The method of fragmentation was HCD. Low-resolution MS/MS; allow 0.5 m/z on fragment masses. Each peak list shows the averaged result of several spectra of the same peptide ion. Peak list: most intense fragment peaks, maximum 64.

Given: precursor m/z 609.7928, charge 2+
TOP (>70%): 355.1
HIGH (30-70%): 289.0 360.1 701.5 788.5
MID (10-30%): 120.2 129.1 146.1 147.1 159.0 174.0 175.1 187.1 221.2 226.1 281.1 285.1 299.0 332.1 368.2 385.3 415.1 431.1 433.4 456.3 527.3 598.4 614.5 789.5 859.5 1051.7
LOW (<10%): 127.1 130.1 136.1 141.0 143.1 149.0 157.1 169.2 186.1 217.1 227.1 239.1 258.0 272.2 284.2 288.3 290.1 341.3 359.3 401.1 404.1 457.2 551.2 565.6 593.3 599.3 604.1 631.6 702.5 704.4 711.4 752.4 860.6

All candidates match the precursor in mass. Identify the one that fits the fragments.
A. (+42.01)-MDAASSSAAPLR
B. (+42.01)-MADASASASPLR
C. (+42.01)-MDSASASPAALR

Candidate A: (+42.01)-MDAASSSAAPLR. Matching b and y ions: 13 for A, 9 for B and 9 for C.

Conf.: 99%
Peak identities: [(146.1, "a1"), (157.1, "y1-H2O"), (174.0, "b1"), (175.1, "y1"), (288.3, "y2"), (289.0, "b2"), (332.1, "a3"), (360.1, "b3"), (368.2, "y3-NH3"), (385.3, "y3"), (431.1, "b4"), (456.3, "y4"), (527.3, "y5"), (614.5, "y6"), (701.5, "y7"), (702.5, "y7 M+1"), (788.5, "y8"), (789.5, "y8 M+1"), (859.5, "y9"), (860.6, "y9 M+1")]